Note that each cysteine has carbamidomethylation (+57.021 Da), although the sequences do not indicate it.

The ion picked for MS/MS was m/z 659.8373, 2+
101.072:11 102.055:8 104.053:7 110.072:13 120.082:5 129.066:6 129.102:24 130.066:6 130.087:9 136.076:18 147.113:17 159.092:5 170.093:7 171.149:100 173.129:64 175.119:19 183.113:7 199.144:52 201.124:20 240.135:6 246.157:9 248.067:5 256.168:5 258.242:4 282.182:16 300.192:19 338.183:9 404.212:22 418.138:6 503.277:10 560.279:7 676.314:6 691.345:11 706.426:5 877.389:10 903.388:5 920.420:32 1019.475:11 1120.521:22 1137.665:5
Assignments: int. GA-CO 101.072, imm(E) 102.055, imm(M) 104.053, int. GA 129.066, y1-H2O 129.102, y1-NH3 130.087, y1 147.113, a2 171.149, int. VT-CO 173.129, int. VT-H2O 183.113, b2 199.144, int. VT 201.124, b3-H2O 282.182, b3 300.192, y4 404.212, int. NDGM 418.138, y5 503.277, y7 691.345, y9-NH3 903.388, y9 920.420, y10 1019.475, y11 1120.521
Possible peptides: {"VVTVNDGMVGAEK": 0.99}
Theoretical neutral mass: 1317.6599 Da
Precursor mass error: +0.1 ppm
Explained intensity: 77%
Bonds covered: 7 of 12
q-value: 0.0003
Protein match: 4Fe-4S dicluster domain-containing protein (fdhB1, Q0K7K9)
Species: Cupriavidus necator
Neutral mass: 1317.660 Da

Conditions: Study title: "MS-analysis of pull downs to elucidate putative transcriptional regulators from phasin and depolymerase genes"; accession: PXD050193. The sample analysed here came from Cupriavidus necator H16. Sample details: strain: Re2058/pCB113 (derived from H16); material: promoter pull-down eluate from crude protein extract; medium: mineral salts medium with canola oil and urea; treatment: promoter DNA pull-down. Peptides were produced with trypsin as the protease. Acquisition was done on Q Exactive HF. Where isotope peaks gave a fragment's charge, it was converted to its singly charged m/z.